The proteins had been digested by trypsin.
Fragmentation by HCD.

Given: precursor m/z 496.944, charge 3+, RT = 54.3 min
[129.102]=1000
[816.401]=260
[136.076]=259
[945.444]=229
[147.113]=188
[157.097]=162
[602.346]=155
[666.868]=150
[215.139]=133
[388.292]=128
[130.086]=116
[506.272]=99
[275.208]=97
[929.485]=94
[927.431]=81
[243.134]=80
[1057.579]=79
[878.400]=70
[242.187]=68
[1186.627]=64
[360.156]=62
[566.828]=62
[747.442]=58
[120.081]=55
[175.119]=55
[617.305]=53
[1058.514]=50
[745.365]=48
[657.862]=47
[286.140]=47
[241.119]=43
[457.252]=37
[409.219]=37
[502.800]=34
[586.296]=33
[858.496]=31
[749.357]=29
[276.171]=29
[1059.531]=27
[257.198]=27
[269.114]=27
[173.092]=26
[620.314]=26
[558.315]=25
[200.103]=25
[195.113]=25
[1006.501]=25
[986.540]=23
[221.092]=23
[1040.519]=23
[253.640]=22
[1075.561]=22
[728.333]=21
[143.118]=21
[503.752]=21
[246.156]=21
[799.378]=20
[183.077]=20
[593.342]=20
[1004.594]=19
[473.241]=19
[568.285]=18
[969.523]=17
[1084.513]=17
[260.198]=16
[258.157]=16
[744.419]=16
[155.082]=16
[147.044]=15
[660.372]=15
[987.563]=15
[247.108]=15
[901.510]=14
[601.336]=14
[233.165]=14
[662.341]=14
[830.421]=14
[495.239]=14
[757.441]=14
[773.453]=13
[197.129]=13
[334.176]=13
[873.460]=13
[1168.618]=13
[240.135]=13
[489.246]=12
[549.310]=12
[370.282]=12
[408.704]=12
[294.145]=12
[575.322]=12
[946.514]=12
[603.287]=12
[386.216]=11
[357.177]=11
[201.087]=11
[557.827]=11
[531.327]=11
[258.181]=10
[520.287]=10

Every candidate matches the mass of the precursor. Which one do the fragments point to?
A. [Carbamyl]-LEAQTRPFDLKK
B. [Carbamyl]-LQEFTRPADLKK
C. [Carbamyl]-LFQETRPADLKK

[Carbamyl]-LEAQTRPFDLKK, option A.

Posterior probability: 99%
Ion assignments: 147.113 y_1, 275.208 y_2, 388.292 y_3, 747.442 y_6, 1004.594 y_8, 502.800 y_8^2+, 566.828 y_9^2+, 602.346 y_10^2+, 666.868 y_11^2+, 157.097 b_1, 286.140 b_2, 357.177 b_3, 130.086 y_1-NH3, 257.198 y_2-H2O, 258.181 y_2-NH3, 370.282 y_3-H2O, 987.563 y_8-NH3, 557.827 y_9-H2O^2+, 558.315 y_9-NH3^2+, 593.342 y_10-H2O^2+, 657.862 y_11-H2O^2+, 1084.513 b_9-NH3, 129.102 a_1, 173.092 EA-CO internal, 183.077 EA-H2O internal, 200.103 AQ internal, 201.087 EA internal, 242.187 LK internal, 258.157 TR internal, 360.156 PFD internal, 386.216 QTR internal, 457.252 AQTR internal, 473.241 PFDL internal, 601.336 PFDLK internal, 120.081 Imm-F